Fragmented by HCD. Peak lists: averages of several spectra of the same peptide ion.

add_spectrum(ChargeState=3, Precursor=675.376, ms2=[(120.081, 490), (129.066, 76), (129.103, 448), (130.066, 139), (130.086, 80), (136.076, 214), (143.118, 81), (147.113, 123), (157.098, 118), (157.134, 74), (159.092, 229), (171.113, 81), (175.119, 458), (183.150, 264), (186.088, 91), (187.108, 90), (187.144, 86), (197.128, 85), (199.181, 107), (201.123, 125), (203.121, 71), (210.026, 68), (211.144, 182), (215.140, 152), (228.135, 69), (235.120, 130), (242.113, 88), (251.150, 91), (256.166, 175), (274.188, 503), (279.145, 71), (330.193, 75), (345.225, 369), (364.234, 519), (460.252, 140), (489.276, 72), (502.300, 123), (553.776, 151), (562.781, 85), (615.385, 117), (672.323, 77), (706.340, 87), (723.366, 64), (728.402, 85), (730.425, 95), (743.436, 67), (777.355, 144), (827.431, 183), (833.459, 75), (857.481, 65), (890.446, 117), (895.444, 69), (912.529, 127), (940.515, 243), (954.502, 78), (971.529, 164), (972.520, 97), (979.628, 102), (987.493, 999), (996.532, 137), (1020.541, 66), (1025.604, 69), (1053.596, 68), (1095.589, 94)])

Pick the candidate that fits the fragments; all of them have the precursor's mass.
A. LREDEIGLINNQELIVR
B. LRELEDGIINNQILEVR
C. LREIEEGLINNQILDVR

Answer: C
Matched b and y ion counts: 2 for A, 2 for B and 10 for C.

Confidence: 99%
Identified fragments:
175.119 → y1
274.188 → y2
502.300 → y4
615.385 → y5
743.436 → y6
827.431 → b7
857.481 → y7
912.529 → a8
940.515 → b8
954.502 → y8-NH3
971.529 → y8
972.520 → y8+i
1025.604 → a9
1053.596 → b9